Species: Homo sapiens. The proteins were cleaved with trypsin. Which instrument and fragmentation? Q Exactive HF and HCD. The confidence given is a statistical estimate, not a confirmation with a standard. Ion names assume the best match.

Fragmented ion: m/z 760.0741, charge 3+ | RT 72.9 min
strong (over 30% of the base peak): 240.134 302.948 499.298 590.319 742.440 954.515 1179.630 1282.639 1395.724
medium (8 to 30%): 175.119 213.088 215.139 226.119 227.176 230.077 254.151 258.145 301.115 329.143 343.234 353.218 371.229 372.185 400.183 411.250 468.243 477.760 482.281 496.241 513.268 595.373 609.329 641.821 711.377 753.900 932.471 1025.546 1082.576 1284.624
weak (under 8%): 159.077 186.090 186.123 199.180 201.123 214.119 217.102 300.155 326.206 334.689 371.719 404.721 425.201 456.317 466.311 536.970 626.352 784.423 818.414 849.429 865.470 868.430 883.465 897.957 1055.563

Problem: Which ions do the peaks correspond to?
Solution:
  175.12 y1
  411.25 y3
  482.28 y4
  595.37 y5
  742.44 y6
  371.72 y6^2
  954.52 y8
  477.76 y8^2
  1025.55 y9
  1082.58 y10
  1179.63 y11
  590.32 y11^2
  1282.64 y12
  641.82 y12^2
  1395.72 y13
  897.96 y17^2
  159.08 b2
  258.15 b3
  371.23 b4
  784.42 b8
  240.13 b3-H2O
  353.22 b4-H2O
  466.31 b5-H2O
  865.47 b9-H2O
  343.23 a4
  186.12 internal NV-CO
  199.18 internal LL-CO
  201.12 internal TV
  213.09 internal PD
  214.12 internal NV
  217.10 internal IC
  226.12 internal PGA
  227.18 internal LL
  230.08 internal DN
  300.16 internal LAD
  301.12 internal ADN
  400.18 internal ADNV

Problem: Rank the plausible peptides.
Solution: GTVLLADNVICPGAPDFLAHVR
How sure: very high

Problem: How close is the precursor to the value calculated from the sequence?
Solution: The expected m/z is 760.0719, making the error +2.8 ppm.